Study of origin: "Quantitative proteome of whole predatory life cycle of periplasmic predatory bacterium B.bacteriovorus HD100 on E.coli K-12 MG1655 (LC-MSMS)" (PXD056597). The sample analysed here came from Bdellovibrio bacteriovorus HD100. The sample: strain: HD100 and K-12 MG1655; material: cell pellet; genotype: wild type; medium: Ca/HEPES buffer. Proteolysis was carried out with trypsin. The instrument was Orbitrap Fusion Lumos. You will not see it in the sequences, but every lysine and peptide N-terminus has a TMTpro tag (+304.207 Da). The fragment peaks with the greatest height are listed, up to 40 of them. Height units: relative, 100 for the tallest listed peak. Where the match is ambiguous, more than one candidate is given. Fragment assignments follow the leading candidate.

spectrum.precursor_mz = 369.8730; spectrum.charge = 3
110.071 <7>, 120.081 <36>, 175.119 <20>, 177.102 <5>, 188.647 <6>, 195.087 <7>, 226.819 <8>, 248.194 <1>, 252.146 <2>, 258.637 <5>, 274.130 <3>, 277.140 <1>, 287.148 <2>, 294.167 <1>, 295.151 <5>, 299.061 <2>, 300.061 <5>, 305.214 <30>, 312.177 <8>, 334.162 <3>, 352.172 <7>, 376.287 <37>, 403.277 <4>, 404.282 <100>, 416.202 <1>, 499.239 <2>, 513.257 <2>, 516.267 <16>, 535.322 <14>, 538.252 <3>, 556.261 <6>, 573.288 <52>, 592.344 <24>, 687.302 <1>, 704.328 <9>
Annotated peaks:
404.28	b1
573.29	y5
376.29	a1
120.08	imm F
305.21	tag ion
592.34	b3
175.12	y1
516.27	y4
535.32	b2
704.33	y6
312.18	y2
352.17	y3-NH3
195.09	internal GH
110.07	imm H
556.26	y5-NH3
258.64	y4^2
295.15	y2-NH3
287.15	y5^2
499.24	y4-NH3
687.30	y6-NH3
294.17	y2-H2O
Call: VMGFGHR
Confidence: 0.99
Molecular formula: C43[13C]7H79N13[15N]2O11S | Explained intensity: 89% | Organism: Bdellovibrio bacteriovorus